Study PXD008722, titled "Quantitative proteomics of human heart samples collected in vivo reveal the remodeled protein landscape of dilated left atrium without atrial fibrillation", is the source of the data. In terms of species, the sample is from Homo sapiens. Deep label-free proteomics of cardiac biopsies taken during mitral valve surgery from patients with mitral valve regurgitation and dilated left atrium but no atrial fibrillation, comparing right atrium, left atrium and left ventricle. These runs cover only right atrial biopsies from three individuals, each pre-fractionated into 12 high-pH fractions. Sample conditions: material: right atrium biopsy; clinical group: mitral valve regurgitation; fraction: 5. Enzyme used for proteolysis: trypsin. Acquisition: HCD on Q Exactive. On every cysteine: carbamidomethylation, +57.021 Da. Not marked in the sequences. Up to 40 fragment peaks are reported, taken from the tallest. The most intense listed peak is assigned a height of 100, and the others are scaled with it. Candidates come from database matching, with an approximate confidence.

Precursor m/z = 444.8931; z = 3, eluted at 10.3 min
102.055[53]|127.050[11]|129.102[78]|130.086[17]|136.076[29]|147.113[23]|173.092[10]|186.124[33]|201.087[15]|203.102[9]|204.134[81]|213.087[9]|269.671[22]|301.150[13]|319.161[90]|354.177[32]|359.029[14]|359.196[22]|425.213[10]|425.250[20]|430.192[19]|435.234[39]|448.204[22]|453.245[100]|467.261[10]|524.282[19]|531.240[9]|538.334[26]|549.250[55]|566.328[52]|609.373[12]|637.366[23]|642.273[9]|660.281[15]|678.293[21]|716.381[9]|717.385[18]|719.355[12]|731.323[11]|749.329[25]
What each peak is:
mz,ion
147.11,y1
204.13,y2
319.16,y3
448.20,y4
549.25,y5
678.29,y6
749.33,y7
129.10,y1-H2O
130.09,y1-NH3
186.12,y2-H2O
301.15,y3-H2O
430.19,y4-H2O
531.24,y5-H2O
660.28,y6-H2O
731.32,y7-H2O
354.18,b4-H2O
453.25,b5-H2O
566.33,b6-H2O
637.37,b7-H2O
102.06,a1
173.09,internal AE-CO
201.09,internal AE
Match: EGGKVIAETEN[+0.9840]GK - high, 99%
Chemical formula: C55H93N15O23
Explained intensity: 73%
Bond coverage: 7 of 12
From protein: Myosin-6 (MYH6, P13533)
Residues: 55-67
Precursor neutral mass: 1331.657 Da
Residues whose order the peaks leave open: E1-I6